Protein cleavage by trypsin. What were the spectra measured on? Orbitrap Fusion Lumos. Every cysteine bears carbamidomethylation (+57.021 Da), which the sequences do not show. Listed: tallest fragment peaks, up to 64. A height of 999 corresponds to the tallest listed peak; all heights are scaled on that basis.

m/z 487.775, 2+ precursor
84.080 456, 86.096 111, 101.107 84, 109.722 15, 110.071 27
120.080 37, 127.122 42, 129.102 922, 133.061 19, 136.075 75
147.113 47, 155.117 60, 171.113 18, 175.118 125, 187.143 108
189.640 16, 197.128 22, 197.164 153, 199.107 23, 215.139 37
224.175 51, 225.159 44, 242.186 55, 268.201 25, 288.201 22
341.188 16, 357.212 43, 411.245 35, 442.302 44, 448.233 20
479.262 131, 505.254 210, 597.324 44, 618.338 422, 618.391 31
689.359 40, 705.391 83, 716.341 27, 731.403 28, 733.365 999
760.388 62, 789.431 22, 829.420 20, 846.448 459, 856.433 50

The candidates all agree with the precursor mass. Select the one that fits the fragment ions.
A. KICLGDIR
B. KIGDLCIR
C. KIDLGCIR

Answer: C, KIDLGCIR.

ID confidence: 99%
Explained peaks: 84.08 (immonium K-NH3), 86.10 (immonium L/I), 101.11 (a(1)), 171.11 (int(LG)), 175.12 (y(1)), 224.18 (b(2)-H2O), 225.16 (b(2)-NH3), 242.19 (b(2)), 288.20 (y(2)), 357.21 (b(3)), 448.23 (y(3)), 479.26 (precursor-NH3++), 505.25 (y(4)), 618.34 (y(5)), 716.34 (y(6)-NH3), 733.37 (y(6)), 829.42 (y(7)-NH3), 846.45 (y(7))